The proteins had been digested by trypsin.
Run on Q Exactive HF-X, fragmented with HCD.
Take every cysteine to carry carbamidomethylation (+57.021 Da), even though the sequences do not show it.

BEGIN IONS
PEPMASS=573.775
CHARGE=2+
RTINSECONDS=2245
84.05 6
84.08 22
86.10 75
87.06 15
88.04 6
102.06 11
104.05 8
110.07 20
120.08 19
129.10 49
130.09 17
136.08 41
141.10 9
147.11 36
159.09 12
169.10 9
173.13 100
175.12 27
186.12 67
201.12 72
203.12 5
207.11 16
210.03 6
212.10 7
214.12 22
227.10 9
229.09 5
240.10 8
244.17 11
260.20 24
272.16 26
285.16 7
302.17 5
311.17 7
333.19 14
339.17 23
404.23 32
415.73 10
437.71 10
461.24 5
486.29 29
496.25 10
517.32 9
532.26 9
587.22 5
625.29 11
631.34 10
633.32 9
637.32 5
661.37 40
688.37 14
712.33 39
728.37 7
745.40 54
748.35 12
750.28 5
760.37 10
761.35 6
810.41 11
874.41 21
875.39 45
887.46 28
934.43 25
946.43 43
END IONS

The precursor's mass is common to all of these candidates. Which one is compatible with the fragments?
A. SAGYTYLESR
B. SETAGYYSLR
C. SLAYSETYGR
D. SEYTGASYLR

Candidate C.

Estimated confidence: confident
Marked peaks: 175.12 y1 | 496.25 y4 | 625.29 y5 | 712.33 y6 | 875.39 y7 | 946.43 y8 | 201.12 b2 | 272.16 b3 | 173.13 a2 | 244.17 a3 | 84.05 imm E-H2O | 86.10 imm L/I | 102.06 imm E | 136.08 imm Y